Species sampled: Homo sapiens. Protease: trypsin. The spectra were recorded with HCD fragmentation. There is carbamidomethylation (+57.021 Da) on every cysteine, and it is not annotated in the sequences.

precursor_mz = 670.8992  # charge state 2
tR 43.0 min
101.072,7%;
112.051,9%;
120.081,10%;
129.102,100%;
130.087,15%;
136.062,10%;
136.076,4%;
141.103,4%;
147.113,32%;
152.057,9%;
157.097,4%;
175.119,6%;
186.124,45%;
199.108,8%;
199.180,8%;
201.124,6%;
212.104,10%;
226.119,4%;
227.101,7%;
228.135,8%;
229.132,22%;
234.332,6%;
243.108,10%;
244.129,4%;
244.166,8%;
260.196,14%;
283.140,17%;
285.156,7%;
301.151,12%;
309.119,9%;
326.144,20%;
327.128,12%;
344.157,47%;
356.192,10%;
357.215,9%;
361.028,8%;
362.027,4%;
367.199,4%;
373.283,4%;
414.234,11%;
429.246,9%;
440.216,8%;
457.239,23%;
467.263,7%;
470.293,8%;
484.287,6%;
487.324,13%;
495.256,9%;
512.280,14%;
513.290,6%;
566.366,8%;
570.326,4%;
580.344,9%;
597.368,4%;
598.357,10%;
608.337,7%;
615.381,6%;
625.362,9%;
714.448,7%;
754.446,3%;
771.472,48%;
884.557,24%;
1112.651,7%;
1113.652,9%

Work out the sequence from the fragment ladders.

At charge 2+, a precursor m/z of 670.8992 gives a neutral mass of 1339.784 Da.

y ions: C-terminus first, starting mass water plus a proton (19.018):
y1 147.113: +128.095 = K
y2 260.196: +113.083 = L/I
y3 373.283: +113.087 = L/I
y4 487.324: +114.041 = N
y5 615.381: +128.057 = Q
y6 714.448: +99.067 = V
y7 771.472: +57.024 = G
y8 884.557: +113.085 = L/I
From: last y ion; to: whole peptide (MH+); difference: 456.23 = a stretch that the mass alone does not identify

b series, N-terminal end first, starting from the mass of a proton (1.007):
b2 229.132: +228.125 = tentatively D + L/I, or E + V, order unknown
b3 344.157: +115.025 = D
b4 457.239: +113.082 = L/I
b5 570.326: +113.087 = L/I

Result: [228.125 Da]DLLGVQNLLK, incomplete where a mass is shown. Read L as L or I.

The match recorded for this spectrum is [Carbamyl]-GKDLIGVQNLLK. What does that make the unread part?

228.125 = [Carbamyl]-GK (calculated 228.122)
Its calculated mass is 1339.782 Da, and the precursor gives 1339.784.

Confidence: secure
Marked peaks:
y1: 147.113
y2: 260.196
y3: 373.283
y4: 487.324
y5: 615.381
y6: 714.448
y7: 771.472
y8: 884.557
b2: 229.132
b3: 344.157
b4: 457.239
b5: 570.326
y1-H2O: 129.102
y1-NH3: 130.087
y4-NH3: 470.293
y5-NH3: 598.357
y7-NH3: 754.446
b2-NH3: 212.104
b3-H2O: 326.144
b3-NH3: 327.128
b4-NH3: 440.216
a4: 429.246
internal GV: 157.097
internal VQ: 228.135
internal QN: 243.108
internal KD: 244.129
internal GVQ: 285.156
internal QNL: 356.192
internal KDL: 357.215
immonium Q: 101.072